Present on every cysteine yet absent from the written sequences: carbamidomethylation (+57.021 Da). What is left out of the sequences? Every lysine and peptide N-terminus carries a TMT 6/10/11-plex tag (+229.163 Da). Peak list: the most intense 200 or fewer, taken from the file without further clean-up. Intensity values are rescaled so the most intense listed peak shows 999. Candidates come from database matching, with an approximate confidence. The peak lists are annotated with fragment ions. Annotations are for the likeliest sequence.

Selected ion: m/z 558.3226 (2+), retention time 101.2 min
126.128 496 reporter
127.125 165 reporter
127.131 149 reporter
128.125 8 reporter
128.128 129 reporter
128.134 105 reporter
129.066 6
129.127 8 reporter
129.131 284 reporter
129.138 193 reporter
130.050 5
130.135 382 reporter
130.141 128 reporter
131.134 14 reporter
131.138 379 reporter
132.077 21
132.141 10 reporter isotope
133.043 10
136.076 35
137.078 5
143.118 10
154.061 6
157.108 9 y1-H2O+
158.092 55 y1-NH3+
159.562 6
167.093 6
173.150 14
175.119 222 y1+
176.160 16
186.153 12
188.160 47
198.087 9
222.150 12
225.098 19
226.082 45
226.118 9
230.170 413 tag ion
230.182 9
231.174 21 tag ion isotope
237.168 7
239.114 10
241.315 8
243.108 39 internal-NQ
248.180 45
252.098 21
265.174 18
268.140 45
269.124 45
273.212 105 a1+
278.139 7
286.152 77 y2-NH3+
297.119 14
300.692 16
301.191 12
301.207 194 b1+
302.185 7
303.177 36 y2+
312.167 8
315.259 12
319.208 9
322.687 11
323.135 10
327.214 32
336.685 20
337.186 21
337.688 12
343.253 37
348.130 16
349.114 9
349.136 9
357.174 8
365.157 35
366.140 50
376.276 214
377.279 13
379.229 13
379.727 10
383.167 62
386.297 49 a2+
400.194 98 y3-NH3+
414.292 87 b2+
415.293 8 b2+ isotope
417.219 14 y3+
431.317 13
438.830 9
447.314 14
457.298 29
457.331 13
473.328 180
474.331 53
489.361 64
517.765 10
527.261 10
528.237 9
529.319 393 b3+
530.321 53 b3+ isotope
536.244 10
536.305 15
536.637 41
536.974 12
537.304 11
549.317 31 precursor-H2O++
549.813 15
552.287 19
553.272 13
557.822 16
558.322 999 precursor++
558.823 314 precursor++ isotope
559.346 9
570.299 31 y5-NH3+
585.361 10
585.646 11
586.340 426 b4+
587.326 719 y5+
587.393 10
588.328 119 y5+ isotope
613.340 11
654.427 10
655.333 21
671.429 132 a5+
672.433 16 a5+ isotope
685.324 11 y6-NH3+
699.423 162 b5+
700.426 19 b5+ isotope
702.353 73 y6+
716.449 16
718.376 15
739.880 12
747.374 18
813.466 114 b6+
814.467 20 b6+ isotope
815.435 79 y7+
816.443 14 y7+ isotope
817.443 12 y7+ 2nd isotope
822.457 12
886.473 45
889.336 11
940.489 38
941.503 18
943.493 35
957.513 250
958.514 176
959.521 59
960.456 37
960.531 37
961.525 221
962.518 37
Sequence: AIDGINQR
Probability correct: 0.99
PTMs: only the fixed ones; Precursor mass error: +0.8 ppm; Bonds covered: 7 of 7; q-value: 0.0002; Protein's organism: Homo sapiens; Precursor neutral mass: 1114.631 Da; Order not fixed by the main ion series: none

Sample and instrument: The sample was sourced from Homo sapiens. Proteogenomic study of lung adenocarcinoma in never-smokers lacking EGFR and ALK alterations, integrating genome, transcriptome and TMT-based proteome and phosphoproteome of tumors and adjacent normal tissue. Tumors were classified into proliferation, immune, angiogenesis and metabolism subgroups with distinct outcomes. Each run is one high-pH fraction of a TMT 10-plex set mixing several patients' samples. Recorded for this sample: material: lung tissue; clinical group: never-smoker lung adenocarcinoma without EGFR or ALK alteration; extract: tryptic peptides, high-pH reversed-phase fraction, global proteome; fraction: 10. Proteins were proteolysed with trypsin. MS/MS on Q Exactive, fragmentation by HCD.